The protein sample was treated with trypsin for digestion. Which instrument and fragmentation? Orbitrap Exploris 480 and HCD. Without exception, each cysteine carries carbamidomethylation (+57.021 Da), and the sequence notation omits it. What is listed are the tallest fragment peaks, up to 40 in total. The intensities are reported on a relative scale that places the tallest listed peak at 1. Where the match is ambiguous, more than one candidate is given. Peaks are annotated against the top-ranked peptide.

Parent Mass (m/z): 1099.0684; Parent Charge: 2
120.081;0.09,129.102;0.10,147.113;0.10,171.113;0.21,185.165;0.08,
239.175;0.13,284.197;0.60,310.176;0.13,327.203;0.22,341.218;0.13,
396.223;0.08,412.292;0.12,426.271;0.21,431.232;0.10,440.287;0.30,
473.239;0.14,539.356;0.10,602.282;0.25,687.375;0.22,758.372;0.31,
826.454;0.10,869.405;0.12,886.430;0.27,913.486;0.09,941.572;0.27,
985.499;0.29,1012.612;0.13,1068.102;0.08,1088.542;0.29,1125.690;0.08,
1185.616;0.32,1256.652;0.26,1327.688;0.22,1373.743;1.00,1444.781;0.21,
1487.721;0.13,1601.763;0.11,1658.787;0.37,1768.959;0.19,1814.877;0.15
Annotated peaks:
129.102  y1-H2O
147.113  y1
171.113  b2
284.197  b3
310.176  y2
341.218  internal LVQ
412.292  a5
440.287  b5
473.239  y3
539.356  b6
602.282  y4
758.372  y6
869.405  y7-NH3
886.430  y7
985.499  y8
1185.616  y10
1256.652  y11
1327.688  y12
1487.721  y13
1601.763  y14
1658.787  y15
1814.877  y17
First choice: VAIVGVGNCAASLVQGVEYYK (0.99)
Mods: only the fixed ones
Monoisotopic mass: 2196.1249 Da
Mass error: -1.2 ppm
Share of listed intensity explained: 57%
Neutral mass: 2196.122 Da
Order taken from the database: V1-A2, S12-L13, G16-V17